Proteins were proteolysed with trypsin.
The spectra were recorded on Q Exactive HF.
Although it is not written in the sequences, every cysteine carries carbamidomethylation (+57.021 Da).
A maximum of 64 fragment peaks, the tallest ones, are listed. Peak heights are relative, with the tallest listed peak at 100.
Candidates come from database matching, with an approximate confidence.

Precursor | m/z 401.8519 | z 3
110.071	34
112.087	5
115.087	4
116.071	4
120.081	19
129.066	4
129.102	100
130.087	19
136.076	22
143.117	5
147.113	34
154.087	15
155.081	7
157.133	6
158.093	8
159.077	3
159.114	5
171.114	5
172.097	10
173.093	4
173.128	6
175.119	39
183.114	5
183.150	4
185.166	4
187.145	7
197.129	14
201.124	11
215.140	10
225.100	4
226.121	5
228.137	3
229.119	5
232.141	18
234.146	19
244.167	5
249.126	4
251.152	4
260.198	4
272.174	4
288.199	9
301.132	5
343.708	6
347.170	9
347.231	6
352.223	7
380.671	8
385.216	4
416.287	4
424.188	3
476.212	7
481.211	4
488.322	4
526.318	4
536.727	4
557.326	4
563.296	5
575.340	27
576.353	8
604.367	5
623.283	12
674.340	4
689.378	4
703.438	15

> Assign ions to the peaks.
175.119 -> y(1) +R | 232.141 -> y(2) +G | 347.170 -> y(3) +N[+0.9840] | 476.212 -> y(4) +E | 623.283 -> y(5) +F | 380.671 -> y(6)²⁺ +H | 424.188 -> y(7)²⁺ +S | 481.211 -> y(8)²⁺ +N | 158.093 -> y(1)-NH3 | 536.727 -> y(9)-H2O²⁺ | 215.140 -> a(2) | 110.071 -> imm. H | 112.087 -> imm. R-NH3 | 120.081 -> imm. F

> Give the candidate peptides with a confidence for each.
LENSHFEN[+0.9840]GR [99%]

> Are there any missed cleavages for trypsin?
Missed sites: 0.

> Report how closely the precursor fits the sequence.
The calculated m/z is 401.8511, so the error is +1.9 ppm.

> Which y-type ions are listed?
y1, y2, y3, y4, y5, y6, y7 and y8.

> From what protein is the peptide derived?
Semaphorin-3A (SEMA3A, Q14563), residues 157 to 166.